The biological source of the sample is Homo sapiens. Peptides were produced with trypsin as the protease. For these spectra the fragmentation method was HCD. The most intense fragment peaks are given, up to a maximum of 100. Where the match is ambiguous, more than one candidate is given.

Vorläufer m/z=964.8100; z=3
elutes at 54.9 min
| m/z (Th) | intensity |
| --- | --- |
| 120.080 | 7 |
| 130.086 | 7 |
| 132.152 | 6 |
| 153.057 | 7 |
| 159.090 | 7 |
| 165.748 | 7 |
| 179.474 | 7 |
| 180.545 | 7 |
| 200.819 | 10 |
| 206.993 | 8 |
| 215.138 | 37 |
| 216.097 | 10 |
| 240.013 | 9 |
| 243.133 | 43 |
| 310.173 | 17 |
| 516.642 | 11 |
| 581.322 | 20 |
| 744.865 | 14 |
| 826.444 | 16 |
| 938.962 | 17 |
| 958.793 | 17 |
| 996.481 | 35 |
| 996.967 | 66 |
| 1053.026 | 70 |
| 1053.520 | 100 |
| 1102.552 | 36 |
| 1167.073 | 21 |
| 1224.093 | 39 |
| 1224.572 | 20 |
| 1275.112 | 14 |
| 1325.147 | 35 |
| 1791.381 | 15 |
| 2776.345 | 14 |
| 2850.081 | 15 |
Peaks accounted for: 120.08 (immonium F) | 130.09 (y1-NH3) | 159.09 (immonium W) | 215.14 (a2) | 216.10 (int(TN)) | 243.13 (b2) | 310.17 (y2) | 581.32 (y5) | 938.96 (y15²⁺) | 958.79 (precursor-NH3³⁺) | 996.48 (y16²⁺) | 1053.03 (y17²⁺) | 1053.52 (y17²⁺+i) | 1102.55 (y18²⁺) | 1167.07 (y19²⁺) | 1224.09 (y20²⁺) | 1325.15 (y22²⁺)
ID: LETTNEVIDSDFETRNFWIGLTYK with an M+1 precursor, probability 90%
Calculated monoisotopic mass: 2890.4025 Da
Cleavages seen: 9 of 23
Residues whose order the peaks leave open: L1-E2, S10-I19, G20-T22, Y23-K24